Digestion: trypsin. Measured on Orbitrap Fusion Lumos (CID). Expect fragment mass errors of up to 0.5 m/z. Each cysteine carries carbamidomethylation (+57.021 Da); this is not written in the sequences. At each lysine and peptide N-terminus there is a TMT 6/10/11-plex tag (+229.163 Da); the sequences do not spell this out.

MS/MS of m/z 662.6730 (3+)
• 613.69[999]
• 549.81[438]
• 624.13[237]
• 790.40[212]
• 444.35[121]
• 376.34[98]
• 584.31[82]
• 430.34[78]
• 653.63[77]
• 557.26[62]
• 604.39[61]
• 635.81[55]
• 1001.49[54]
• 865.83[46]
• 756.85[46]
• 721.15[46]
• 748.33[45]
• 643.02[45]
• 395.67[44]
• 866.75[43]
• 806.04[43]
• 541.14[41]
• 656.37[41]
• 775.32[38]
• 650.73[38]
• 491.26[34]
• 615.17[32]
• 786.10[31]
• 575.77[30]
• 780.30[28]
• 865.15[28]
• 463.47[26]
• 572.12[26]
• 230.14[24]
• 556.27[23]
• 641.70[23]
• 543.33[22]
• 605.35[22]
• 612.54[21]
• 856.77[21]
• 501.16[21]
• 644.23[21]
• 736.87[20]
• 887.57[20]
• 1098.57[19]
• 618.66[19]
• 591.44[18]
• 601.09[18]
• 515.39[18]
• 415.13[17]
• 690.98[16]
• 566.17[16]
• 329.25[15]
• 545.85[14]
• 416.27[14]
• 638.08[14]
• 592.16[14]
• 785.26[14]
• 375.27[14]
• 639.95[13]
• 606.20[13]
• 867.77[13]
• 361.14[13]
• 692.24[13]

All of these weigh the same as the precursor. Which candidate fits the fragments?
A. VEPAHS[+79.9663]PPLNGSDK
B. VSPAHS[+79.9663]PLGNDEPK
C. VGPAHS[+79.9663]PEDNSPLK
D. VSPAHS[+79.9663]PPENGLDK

Choice D, VSPAHS[+79.9663]PPENGLDK. Matched b and y ions by option: 8 for A, 16 for B, 4 for C and 20 for D.

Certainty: 0.98
Peak annotations:
ion	m/z
y1	376.34
y2	491.26
y3	604.39
y5	775.32
y7	1001.49
y7^2	501.16
y8	1098.57
y8^2	549.81
y12^2	786.10
b4	584.31
b12^2	748.33
b13^2	806.04
y9-H2O^2	624.13
y12-H3PO4^2	736.87
y13-H3PO4^2	780.30
b6-H3PO4	790.40
b6-H3PO4^2	395.67
b7-H3PO4^2	444.35
b9-H3PO4^2	557.26
b11-H3PO4^2	643.02
b13-H3PO4^2	756.85
y3 M+1	605.35